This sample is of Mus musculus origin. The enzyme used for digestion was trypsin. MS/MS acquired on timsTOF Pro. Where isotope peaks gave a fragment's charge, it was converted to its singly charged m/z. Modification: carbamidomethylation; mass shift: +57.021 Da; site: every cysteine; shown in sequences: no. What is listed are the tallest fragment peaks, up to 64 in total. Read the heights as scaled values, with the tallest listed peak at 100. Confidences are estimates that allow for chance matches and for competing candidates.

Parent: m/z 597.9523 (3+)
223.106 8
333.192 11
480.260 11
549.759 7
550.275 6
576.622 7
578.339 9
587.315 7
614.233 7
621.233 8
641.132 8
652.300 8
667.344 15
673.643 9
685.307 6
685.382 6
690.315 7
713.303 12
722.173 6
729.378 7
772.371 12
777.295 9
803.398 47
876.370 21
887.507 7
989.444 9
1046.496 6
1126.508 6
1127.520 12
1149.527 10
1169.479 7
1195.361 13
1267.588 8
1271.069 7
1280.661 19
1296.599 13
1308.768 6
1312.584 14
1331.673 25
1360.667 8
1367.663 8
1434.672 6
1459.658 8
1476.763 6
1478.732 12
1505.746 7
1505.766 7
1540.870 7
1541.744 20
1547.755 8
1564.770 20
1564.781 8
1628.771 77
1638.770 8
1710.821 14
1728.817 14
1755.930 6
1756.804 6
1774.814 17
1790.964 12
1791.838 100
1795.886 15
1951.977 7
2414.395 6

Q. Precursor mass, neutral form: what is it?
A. 1790.835 Da, obtained as 3 × (m/z − 1.00728).

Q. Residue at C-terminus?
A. It is lysine (K).

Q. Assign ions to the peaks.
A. y2 333.192; y3 480.260; y5 803.398; y9 1280.661; y11 1541.744; y12 1628.771; b6 777.295; b7 876.370; b8 989.444; b9 1126.508; b10 1312.584; b11 1459.658; y12-CH4SO 1564.781; b6-CH4SO 713.303; a2 223.106; parent-CH4SO^3 576.622; parent 1791.838

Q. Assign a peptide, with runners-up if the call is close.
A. YSM[+15.9949]NHQVIHWFWK - secure

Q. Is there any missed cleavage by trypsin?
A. Missed cleavages: none.